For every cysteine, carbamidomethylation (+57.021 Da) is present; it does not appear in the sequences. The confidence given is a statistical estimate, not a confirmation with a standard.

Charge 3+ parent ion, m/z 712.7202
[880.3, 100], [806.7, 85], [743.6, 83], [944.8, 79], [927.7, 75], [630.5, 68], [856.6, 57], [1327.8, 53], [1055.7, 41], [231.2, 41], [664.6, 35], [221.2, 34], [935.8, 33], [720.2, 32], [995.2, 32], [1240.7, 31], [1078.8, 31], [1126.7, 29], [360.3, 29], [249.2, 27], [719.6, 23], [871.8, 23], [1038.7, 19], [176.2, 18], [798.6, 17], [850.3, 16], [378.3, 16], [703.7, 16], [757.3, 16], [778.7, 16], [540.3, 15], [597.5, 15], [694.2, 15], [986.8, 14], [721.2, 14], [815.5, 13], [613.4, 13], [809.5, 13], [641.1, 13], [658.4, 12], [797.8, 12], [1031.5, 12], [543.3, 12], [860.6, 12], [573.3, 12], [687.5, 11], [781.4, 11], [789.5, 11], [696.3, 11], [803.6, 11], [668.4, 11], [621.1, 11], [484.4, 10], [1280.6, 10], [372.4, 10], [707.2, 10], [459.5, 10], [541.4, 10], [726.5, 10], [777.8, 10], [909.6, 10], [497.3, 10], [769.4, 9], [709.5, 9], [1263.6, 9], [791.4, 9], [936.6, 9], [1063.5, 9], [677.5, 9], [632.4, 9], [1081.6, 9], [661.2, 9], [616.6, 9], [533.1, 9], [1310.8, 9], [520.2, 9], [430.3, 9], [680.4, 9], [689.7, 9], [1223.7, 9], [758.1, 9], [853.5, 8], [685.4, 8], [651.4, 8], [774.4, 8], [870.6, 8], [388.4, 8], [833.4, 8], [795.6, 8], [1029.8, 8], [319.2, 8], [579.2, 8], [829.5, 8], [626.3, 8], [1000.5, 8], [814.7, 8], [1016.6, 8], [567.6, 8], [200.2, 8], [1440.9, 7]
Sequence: FTEFGNLSNAQAILGNAKIK
Certainty: confident
Monoisotopic mass: 2135.1375 Da
Error: +0.6 ppm
Share of listed intensity explained: 58%
Bond coverage: 16 of 19
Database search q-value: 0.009
Protein: Hemoglobin subunit beta-1-like (LOC110078124, A0A6J0TGC1)
Position in protein: 43-62
Organism: Pogona vitticeps
Peptide ends: one end was not made by the enzyme
Residues whose order the peaks leave open: G5-N6, K18-K20
Interpreted peaks:
a2 221.2
b2-H2O 231.2
b2 249.2
y7++ 372.4
b3 378.3
y3 388.4
y4 459.5
a4 497.3
y5 573.3
y6-NH3 613.4
y12++ 621.1
y6 630.5
b12++ 641.1
y13++ 664.6
b6 696.3
y7-NH3 726.5
y7 743.6
a7 781.4
b7-H2O 791.4
y16++ 806.7
b7 809.5
y8 856.6
y17++ 880.3
y9 927.7
y18++ 944.8
y19++ 995.2
y10-NH3 1038.7
y10 1055.7
b10-H2O 1063.5
b10 1081.6
y11 1126.7
y12 1240.7
b12 1280.6
y13 1327.8
y14 1440.9

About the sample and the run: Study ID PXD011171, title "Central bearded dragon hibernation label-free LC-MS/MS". Sample source (organism): Pogona vitticeps. Tissue homogenized in RIPA buffer with protease inhibitors, trypsin digestion, nanoLC C18 60 min gradient, Orbitrap Fusion Lumos positive DDA, HCD with ion-trap MS2, label-free quantification, Mascot search. Proteins were cut into peptides with trypsin. MS used: Orbitrap Fusion Lumos. Expect fragment mass errors of up to 0.5 m/z.